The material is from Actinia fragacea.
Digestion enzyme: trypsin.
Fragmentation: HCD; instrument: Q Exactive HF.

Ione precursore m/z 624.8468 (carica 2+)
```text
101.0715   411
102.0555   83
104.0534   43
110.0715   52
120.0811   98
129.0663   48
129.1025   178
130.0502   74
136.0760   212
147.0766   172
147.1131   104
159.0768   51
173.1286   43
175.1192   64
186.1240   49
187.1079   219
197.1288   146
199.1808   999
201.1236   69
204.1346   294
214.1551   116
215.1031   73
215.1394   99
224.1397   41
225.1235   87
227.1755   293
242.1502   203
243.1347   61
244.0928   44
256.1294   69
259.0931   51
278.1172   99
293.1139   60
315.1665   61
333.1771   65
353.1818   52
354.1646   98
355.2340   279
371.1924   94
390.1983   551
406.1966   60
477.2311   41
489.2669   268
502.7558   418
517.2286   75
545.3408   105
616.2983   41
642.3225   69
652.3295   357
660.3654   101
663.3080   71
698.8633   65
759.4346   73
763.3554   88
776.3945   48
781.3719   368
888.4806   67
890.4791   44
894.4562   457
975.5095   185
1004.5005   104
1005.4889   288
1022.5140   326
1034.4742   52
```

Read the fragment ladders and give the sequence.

The precursor appears at m/z 624.8468 with charge 2+; its neutral mass is 1247.679 Da.

Starting from water plus a proton (19.018), the y series reads from the C-terminus:
y1 147.1131: +128.0953 = K
y2 204.1346: +57.0215 = G
y3 333.1771: +129.0425 = E
y4 390.1983: +57.0212 = G
y5 489.2669: +99.0686 = V
y6 652.3295: +163.0626 = Y
y7 781.3719: +129.0424 = E
y8 894.4562: +113.0843 = L/I
y9 1022.5140: +128.0578 = Q
Delta mass, final y ion to intact peptide (MH+): 226.17 = a mass that would fit L/I + L/I

b ions read from the N-terminal end; the starting point is a proton (1.007):
b2 227.1755: +226.1682 = a mass that would fit L/I + L/I
b3 355.2340: +128.0585 = Q

From these steps alone: [226.1682 Da]QLEYVGEGK. Leu and Ile weigh the same, so both are written L.

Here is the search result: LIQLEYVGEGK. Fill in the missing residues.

- LI: calculated 226.168, observed 226.1682
Peptide mass: 1247.676 Da (calculated).

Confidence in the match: secure, 99%
Fragment assignments: y1+ = 147.1131, y2+ = 204.1346, y3+ = 333.1771, y4+ = 390.1983, y5+ = 489.2669, y6+ = 652.3295, y7+ = 781.3719, y8+ = 894.4562, y9+ = 1022.5140, b2+ = 227.1755, b3+ = 355.2340, y1-H2O+ = 129.1025, y2-H2O+ = 186.1240, y2-NH3+ = 187.1079, y3-H2O+ = 315.1665, y7-H2O+ = 763.3554, y9-H2O+ = 1004.5005, y9-NH3+ = 1005.4889, y9-H2O++ = 502.7558, a2+ = 199.1808, internal IQ-CO = 214.1551, internal LE-CO = 215.1394, internal LE-H2O = 225.1235, internal IQ = 242.1502, internal LE = 243.1347, internal GEG = 244.0928, internal EY = 293.1139, internal QLE-H2O = 353.1818, internal QLE = 371.1924, internal LEY = 406.1966, Q immonium = 101.0715, E immonium = 102.0555, Y immonium = 136.0760